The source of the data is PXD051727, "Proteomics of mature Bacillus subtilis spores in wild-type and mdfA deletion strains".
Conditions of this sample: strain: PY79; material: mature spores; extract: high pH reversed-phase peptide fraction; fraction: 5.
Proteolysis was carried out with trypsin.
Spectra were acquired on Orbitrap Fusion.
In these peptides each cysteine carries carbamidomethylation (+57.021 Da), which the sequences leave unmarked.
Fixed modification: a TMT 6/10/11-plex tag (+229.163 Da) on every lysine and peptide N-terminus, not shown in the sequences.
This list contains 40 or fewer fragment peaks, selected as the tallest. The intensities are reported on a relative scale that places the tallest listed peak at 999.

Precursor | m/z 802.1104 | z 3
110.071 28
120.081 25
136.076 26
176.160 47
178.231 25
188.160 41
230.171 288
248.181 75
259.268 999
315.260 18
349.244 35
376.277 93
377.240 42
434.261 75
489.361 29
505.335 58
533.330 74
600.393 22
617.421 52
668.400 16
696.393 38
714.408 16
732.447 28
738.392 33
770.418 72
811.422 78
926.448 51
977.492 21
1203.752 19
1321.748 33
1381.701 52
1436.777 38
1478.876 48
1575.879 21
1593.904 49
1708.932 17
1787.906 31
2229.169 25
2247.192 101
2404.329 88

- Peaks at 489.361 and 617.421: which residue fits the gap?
  Gap: 128.060 | Match: glutamine (Q) | Residue mass: 128.059

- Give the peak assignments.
  120.081 -> imm(F), 136.076 -> imm(Y), 230.171 -> tag ion, 349.244 -> a1, 376.277 -> y1, 377.240 -> b1, 434.261 -> b2, 489.361 -> y2, 505.335 -> a3, 533.330 -> b3, 600.393 -> y3-17, 617.421 -> y3, 668.400 -> a4, 696.393 -> b4, 732.447 -> y4, 811.422 -> b5, 926.448 -> b6, 1203.752 -> y6, 1478.876 -> y9, 1593.904 -> y10, 1708.932 -> y11, 1787.906 -> b12, 2404.329 -> prec

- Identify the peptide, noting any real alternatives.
  FGVYN(deam)DFGANKDQLK - 0.99

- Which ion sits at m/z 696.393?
  The m/z 696.393 peak is b4, meaning the first 4 residues (FGVY), charge 1+.